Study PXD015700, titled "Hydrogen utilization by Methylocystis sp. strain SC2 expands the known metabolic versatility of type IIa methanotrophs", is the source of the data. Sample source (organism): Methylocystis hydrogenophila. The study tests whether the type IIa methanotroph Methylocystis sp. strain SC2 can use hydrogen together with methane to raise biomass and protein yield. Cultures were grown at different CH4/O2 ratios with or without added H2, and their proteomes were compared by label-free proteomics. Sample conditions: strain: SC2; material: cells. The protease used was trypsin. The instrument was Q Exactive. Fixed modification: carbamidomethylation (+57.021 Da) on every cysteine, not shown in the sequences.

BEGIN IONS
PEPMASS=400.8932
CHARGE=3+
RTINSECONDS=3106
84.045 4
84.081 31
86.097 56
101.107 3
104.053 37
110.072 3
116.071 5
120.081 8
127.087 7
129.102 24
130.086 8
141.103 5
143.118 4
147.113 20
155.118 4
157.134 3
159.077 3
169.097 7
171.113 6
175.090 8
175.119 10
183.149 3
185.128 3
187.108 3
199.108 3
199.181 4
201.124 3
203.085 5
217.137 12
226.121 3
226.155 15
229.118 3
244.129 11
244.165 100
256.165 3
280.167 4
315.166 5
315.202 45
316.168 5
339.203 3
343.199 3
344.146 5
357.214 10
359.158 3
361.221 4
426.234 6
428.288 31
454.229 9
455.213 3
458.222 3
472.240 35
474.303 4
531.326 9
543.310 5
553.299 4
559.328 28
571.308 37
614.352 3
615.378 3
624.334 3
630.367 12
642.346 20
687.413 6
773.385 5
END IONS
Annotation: y1 +K (147.113), y2 +P (244.165), y3 +A (315.202), y4 +I (428.288), y5 +M (559.328), y5^2 (280.167), y6 +A (630.367), b2 +KD (244.129), b3 +I (357.214), b4 +D (472.240), b5 +V (571.308), b6 +A (642.346), b7 +M (773.385), y1-H2O (129.102), y1-NH3 (130.086), y2-H2O (226.155), b2-H2O (226.121), b3-H2O (339.203), b4-H2O (454.229), b4-NH3 (455.213), b5-H2O (553.299), b6-H2O (624.334), a1 (101.107), a5 (543.310), a6 (614.352), int(AP-CO) (141.103), int(VA-CO) (143.118), int(IA-CO) (157.134), int(AP) (169.097), int(VA) (171.113), int(AM-CO) (175.090), int(IA) (185.128), int(DI-CO) (201.124), int(AM) (203.085), int(DI) (229.118), int(AMI) (316.168), int(DID) (344.146), K-NH3 immonium (84.081), L/I immonium (86.097), M immonium (104.053)
Putative peptide: KDIDVAMIAPK
Reliability: 0.99
Mods: none
Precursor mass error: -0.5 ppm
Cleavages seen: 9 of 10
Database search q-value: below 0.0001
Residues the ladder does not order: K1-D2